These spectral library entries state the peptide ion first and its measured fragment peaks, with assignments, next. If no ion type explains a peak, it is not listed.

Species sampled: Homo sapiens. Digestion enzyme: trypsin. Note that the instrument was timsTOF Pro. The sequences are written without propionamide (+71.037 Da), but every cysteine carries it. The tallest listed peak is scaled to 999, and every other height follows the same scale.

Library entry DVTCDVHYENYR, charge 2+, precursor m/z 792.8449
215.10;32 = b2
290.08;80 = internal-CD
298.14;32 = b3-18
316.15;134 = b3
338.18;51 = y2
389.15;50 = internal-CDV
391.13;262 = internal-TCD
435.20;37 = y3-17
441.20;112 = y6^2+
452.23;235 = y3
462.20;70 = a4
472.19;49 = b4-18
490.20;134 = b4
490.73;61 = y7^2+
491.23;75 = y7^2+ M+1
526.21;27 = internal-CDVH
548.25;122 = y8^2+
581.27;457 = y4
587.21;101 = b5-18
605.22;306 = b5
626.76;46 = y9-17^2+
635.27;382 = y9^2+
676.30;85 = a6
676.79;38 = y10-18^2+
685.79;914 = y10^2+
704.29;205 = b6
726.32;59 = y5-18
727.31;68 = y5-17
735.33;171 = y11^2+
735.83;173 = y11^2+ M+1
744.33;939 = y5
783.84;230 = prec-18^2+
784.33;241 = prec-17^2+
813.36;91 = a7
841.35;313 = b7
864.36;61 = y6-17
881.39;999 = y6
976.42;36 = a8
980.46;378 = y7
1004.41;119 = b8
1095.48;374 = y8
1133.45;72 = b9
1247.50;37 = b10
1248.50;40 = b10 M+1
1269.53;262 = y9
1370.57;142 = y10
How sure: confident

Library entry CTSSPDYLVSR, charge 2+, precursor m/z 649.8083
248.11;143 = a2
276.10;123 = b2
345.12;125 = b3-18
489.24;88 = internal-PDYL
637.37;387 = y5
752.40;115 = y6
849.45;823 = y7
936.48;394 = y8
1023.51;999 = y9
1124.56;341 = y10
How sure: confident

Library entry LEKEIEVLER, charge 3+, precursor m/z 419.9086
287.13;127 = y2-17
304.16;200 = y2
342.20;44 = internal-IEV
353.22;79 = b3-18
369.18;181 = internal-EKE-18
372.18;140 = internal-EIE
382.21;112 = y9^3+
387.19;179 = internal-EKE
399.23;48 = y3-18
400.22;185 = y3-17
417.25;999 = y3
472.28;270 = a4
482.26;270 = b4-18
499.29;80 = y4-17
500.27;532 = b4
508.30;47 = y8^2+
516.31;886 = y4
613.35;135 = b5
627.35;417 = y5-18
645.36;681 = y5
724.40;39 = b6-18
742.39;43 = b6
758.44;360 = y6
869.47;240 = y7-18
887.48;463 = y7
How sure: confident